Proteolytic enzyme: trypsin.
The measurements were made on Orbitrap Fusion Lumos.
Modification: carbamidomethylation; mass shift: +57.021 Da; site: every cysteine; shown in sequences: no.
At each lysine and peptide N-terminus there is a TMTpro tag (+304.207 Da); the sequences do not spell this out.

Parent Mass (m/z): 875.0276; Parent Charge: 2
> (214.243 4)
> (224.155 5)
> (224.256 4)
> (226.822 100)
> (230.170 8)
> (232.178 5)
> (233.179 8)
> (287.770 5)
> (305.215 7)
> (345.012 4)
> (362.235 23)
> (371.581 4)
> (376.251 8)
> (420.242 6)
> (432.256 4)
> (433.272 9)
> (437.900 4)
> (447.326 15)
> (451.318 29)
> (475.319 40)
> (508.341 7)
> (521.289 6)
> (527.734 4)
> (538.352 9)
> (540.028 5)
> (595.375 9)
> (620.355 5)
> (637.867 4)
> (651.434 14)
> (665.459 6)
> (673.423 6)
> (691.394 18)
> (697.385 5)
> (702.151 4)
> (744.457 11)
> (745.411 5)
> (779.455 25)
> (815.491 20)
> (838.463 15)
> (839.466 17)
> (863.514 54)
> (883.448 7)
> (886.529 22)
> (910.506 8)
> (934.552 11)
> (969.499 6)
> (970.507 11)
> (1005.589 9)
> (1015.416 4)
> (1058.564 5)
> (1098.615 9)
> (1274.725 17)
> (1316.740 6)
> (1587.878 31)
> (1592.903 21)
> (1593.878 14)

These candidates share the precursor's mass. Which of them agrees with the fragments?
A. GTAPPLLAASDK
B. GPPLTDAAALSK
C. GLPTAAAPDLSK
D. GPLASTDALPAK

Pick C, GLPTAAAPDLSK. Tally of matched b and y ions: 2 for A, 5 for B, 15 for C and 2 for D.

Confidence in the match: 0.99
Explained peaks: whole tag at 305.215; b(1) at 362.235; a(2) at 447.326; y(1) at 451.318; b(2) at 475.319; y(2) at 538.352; y(10)(2+) at 637.867; y(3) at 651.434; b(4) at 673.423; b(5) at 744.457; b(6) at 815.491; y(5) at 863.514; b(7) at 886.529; y(6) at 934.552; y(7) at 1005.589; b(9) at 1098.615; y(10) at 1274.725
Apparently also in the isolation window: DTVAFMPSSGK (2+, m/z 874.48): y(2) at 508.341; b(2) at 521.289; y(3) at 595.375; b(3) at 620.355; b(4) at 691.394; y(5) at 779.455; b(5) at 838.463; b(6) at 969.499